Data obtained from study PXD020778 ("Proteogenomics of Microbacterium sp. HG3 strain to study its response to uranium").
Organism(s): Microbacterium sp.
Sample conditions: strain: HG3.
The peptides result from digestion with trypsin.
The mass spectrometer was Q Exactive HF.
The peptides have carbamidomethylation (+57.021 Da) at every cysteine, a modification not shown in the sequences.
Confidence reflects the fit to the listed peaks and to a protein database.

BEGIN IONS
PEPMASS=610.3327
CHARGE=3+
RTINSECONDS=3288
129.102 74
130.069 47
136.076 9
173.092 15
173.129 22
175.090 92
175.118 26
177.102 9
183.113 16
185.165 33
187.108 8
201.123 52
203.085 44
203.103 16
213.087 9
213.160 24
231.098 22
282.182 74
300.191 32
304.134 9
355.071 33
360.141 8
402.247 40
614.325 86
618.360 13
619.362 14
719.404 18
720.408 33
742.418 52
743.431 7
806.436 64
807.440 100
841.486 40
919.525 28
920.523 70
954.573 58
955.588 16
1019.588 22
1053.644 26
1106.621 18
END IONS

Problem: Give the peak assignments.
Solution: 175.090 a2, 175.118 y1, 203.085 b2, 304.134 b3, 360.141 internal TEE, 402.247 y4, 614.325 y6, 742.418 y7, 841.486 y8, 954.573 y9, 1053.644 y10

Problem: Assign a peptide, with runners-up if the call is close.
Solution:
  MATEETLVLVKPDGVAR (0.99)

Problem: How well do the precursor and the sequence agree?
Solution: Error -0.1 ppm vs. calculated m/z 610.3328.

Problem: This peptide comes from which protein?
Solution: Nucleoside diphosphate kinase (ndk, A0A4Y3QQ41, Microbacterium testaceum), residues 1 to 17 (shared; other genes: 4).

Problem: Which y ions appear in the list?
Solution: y1, y4, y6, y7, y8, y9 and y10.

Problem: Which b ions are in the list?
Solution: b2 and b3.